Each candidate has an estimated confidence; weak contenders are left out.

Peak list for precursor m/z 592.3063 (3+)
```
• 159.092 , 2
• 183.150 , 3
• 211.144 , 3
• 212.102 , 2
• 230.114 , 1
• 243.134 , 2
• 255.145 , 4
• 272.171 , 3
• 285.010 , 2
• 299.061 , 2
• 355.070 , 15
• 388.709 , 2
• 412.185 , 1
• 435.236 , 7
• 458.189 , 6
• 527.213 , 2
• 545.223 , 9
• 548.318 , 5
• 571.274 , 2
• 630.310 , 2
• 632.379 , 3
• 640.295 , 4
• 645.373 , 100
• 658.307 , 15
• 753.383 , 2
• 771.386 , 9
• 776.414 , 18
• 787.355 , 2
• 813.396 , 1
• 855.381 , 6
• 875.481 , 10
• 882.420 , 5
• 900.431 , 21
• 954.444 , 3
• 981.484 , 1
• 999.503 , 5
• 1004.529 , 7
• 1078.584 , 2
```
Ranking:
1. SPSSADILEVMPLYPR: very strong
Modifications: none
Calculated mass: 1773.8971 Da
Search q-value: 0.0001
Measured neutral mass: 1773.897 Da
Fragment assignments: 645.373 (y5) | 900.431 (b9) | 776.414 (y6) | 658.307 (b7) | 875.481 (y7) | 545.223 (b6) | 771.386 (b8) | 435.236 (y3) | 1004.529 (y8) | 458.189 (int(PSSAD)) | 548.318 (y4) | 999.503 (b10) | 882.420 (b9-H2O) | 640.295 (b7-H2O) | 255.145 (y2-NH3) | 272.171 (y2) | 183.150 (int(PL-CO)) | 211.144 (int(PL)) | 630.310 (a7) | 753.383 (b8-H2O) | 243.134 (int(LE)) | 571.274 (int(PSSADI)) | 388.709 (y6 2+) | 527.213 (b6-H2O) | 981.484 (b10-H2O) | 412.185 (b5-H2O)

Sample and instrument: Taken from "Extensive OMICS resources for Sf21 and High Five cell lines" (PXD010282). The study covers Spodoptera frugiperda and Trichoplusia ni. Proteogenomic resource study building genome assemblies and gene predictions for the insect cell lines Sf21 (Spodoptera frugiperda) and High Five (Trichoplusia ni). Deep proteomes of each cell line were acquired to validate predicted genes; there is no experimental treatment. Conditions of this sample: strain: High Five; material: cells; extract: tryptic peptides, high pH reversed-phase prefractionated; method: MaxQuant Andromeda peak list, HCD FTMS. Enzymatic digestion was performed using trypsin. Charge deconvolution was applied to those fragments whose charge was readable.